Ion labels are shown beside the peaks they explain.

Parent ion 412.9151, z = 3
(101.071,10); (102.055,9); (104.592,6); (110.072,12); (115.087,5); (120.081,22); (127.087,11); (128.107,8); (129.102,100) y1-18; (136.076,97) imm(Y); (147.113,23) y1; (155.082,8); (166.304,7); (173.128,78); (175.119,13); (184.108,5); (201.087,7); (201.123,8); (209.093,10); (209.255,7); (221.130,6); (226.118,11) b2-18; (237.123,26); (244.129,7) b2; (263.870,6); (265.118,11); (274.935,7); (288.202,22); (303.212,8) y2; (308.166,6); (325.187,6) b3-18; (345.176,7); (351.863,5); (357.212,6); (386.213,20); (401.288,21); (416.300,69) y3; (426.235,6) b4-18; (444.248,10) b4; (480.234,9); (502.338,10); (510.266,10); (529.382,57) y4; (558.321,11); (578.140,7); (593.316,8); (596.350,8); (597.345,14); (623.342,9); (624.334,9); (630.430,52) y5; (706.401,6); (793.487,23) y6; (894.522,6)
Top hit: DKVTYTLLRK, 99%
Modified residues: none
Chemical formula: C56H97N15O16
Calculated monoisotopic mass: 1235.7238 Da
Bonds covered: 7 of 9
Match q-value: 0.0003
Source protein: Electrogenic sodium bicarbonate cotransporter 1 (SLC4A4, Q9Y6R1)
Protein positions: 202-211
Observed mass: 1235.723 Da

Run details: The specimen is from Homo sapiens. Conditions of this sample: run type: fraction series; material: kidney cortex biopsy, pooled; fraction: gel slice 07. Digested with trypsin. Instrument of acquisition: Q Exactive HF.